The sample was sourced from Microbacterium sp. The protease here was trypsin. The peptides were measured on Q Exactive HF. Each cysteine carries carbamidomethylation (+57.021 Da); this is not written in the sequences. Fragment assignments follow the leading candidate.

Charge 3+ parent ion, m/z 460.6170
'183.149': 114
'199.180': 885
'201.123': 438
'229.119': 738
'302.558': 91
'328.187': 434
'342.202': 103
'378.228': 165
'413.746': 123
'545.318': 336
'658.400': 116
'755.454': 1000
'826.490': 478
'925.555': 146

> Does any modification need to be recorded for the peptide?
No.

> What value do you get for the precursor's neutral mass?
Multiplying (m/z − 1.00728) by 3 gives a neutral mass of 1378.829 Da.

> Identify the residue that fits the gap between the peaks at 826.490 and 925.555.
A residue mass of 99.068, that of valine (V), matches the observed gap of 99.065.

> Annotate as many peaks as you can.
y5 at 545.32 | y6 +I at 658.40 | y7 +P at 755.45 | y7^2+ at 378.23 | y8 +A at 826.49 | y8^2+ at 413.75 | y9 +V at 925.56 | b3 +IID at 342.20 | a2 at 199.18 | int. ID-CO at 201.12 | int. ID at 229.12 | int. DLV at 328.19

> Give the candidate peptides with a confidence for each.
  IIDLVAPIGKGQR 0.98

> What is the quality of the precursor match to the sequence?
The error is -0.3 ppm relative to the theoretical m/z of 460.6172.

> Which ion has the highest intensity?
The signal at m/z 755.454 corresponds to y7, namely the last 7 residues (PIGKGQR), charge 1+.

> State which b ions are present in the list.
b3.